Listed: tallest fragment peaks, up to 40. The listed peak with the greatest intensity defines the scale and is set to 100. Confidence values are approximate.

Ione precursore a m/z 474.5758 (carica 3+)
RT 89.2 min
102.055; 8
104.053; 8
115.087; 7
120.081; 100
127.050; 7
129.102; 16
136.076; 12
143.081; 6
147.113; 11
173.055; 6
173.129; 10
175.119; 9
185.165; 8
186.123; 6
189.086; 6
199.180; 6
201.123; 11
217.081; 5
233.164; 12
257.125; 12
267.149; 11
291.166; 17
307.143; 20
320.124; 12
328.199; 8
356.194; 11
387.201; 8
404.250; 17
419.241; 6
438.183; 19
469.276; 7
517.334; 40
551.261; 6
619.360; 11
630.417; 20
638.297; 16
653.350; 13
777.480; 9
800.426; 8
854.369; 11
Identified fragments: {"147.113": "y1", "307.143": "y2", "438.183": "y3", "551.261": "y4", "638.297": "y5", "854.369": "y7", "143.081": "b2", "257.125": "b3", "356.194": "b4", "469.276": "b5", "129.102": "y1-H2O", "115.087": "a2", "328.199": "a4", "102.055": "imm(E)", "104.053": "imm(M)"}
Call: AANVLVSESLMC(cam)K - 0.99
Modified residues: carbamidomethylation on C12 | Theoretical neutral mass: 1420.7054 Da | Error: +0.1 ppm | Explained intensity: 31% | Bonds covered: 10 of 12 | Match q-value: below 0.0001 | Protein: Tyrosine-protein kinase Lyn (Lyn, P25911) | Taxon: Mus musculus | Observed mass: 1420.706 Da | Residues whose order the peaks leave open: S7-E8

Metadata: Derived from Mus musculus. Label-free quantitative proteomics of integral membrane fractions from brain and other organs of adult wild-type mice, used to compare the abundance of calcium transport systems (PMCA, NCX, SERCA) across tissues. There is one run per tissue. Sample details: genotype: wild type; material: spleen; extract: integral membrane fraction (carbonate-extracted); time: adult. The peptides come from proteins digested with trypsin.